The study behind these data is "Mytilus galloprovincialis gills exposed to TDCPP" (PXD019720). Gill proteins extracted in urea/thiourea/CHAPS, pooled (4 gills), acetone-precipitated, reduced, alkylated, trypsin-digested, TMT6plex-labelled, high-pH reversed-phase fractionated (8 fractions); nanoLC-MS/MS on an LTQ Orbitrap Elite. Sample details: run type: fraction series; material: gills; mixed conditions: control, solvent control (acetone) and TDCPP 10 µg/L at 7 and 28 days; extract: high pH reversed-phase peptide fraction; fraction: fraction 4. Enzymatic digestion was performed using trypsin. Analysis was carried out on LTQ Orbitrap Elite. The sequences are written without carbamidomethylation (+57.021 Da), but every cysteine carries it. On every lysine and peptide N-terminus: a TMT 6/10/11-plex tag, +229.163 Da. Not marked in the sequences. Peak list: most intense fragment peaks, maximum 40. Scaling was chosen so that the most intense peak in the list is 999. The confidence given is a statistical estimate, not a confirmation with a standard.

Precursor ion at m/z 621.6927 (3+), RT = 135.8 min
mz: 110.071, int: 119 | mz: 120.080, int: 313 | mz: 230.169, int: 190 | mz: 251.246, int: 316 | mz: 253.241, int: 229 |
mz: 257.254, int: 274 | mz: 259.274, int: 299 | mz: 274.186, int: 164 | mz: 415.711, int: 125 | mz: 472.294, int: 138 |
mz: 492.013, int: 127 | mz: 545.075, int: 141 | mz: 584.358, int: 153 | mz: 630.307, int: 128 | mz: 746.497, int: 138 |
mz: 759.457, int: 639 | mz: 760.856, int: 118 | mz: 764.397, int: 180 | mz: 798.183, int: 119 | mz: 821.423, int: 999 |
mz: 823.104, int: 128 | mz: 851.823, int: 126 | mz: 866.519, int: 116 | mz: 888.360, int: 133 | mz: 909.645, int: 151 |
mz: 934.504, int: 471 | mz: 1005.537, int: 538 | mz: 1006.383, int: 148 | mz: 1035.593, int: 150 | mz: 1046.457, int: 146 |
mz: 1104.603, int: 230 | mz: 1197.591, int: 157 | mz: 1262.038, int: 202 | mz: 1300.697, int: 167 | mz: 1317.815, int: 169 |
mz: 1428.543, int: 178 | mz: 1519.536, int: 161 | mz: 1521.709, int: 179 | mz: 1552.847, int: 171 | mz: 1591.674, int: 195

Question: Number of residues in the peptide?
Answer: 13 residues in total.

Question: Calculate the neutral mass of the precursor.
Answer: It comes to 1862.056 Da, via (m/z − 1.00728) × 3.

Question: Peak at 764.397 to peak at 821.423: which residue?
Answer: Spacing 57.026 -> glycine (G), residue mass 57.021.

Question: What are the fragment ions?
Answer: 759.457: y_5, 472.294: b_2, 764.397: b_4, 821.423: b_5, 934.504: b_6, 1005.537: b_7, 1104.603: b_8, 230.169: whole tag

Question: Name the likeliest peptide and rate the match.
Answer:
1. LEYEGIAVPANTK | almost certain, 99%

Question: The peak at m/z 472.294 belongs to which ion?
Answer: Peak m/z 472.294 -> b_2: the first 2 residues (LE), charge 1+.

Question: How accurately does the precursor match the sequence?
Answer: The calculated m/z equals 621.6924; accordingly, the error equals +0.4 ppm.

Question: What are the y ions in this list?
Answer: y5.